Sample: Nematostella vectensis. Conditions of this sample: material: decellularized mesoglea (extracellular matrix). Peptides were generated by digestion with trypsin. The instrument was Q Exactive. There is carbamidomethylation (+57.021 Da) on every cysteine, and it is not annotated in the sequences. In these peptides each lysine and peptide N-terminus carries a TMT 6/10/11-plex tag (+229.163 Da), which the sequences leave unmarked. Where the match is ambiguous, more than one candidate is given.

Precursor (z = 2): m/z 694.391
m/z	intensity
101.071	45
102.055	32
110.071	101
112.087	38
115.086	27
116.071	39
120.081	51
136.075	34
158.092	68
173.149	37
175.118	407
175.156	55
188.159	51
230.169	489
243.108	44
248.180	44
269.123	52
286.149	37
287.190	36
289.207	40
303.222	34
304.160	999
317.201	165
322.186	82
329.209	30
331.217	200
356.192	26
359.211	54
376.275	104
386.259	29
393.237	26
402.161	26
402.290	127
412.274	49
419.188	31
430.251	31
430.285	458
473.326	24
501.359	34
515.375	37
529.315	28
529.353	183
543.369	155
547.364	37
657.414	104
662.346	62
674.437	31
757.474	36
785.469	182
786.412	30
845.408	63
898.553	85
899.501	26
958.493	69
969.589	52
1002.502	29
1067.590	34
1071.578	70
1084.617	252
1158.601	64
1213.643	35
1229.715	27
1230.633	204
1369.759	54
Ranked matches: {"SLINQLADER": "confident, 99%"}
PTMs: only the fixed ones
Matched intensity: 68%
Bonds covered: 9 of 9
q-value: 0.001
Precursor neutral mass: 1386.767 Da
Specificity: one end was not made by the enzyme
Residues whose order the peaks leave open: none
Peaks accounted for: imm(Q) = 101.071; imm(E) = 102.055; imm(R-17) = 112.087; y1-17 = 158.092; y1 = 175.118; cleaved tag = 230.169; int. NQ = 243.108; y2-18 = 286.149; a1 = 289.207; y2 = 304.160; b1 = 317.201; int. INQ = 356.192; y3-17 = 402.161; a2 = 402.290; b2-18 = 412.274; y3 = 419.188; b2 = 430.285; a3 = 515.375; b3 = 543.369; b4 = 657.414; a5 = 757.474; b5 = 785.469; y7 = 845.408; b6 = 898.553; y8 = 958.493; b7 = 969.589; b8-17 = 1067.590; y9 = 1071.578; b8 = 1084.617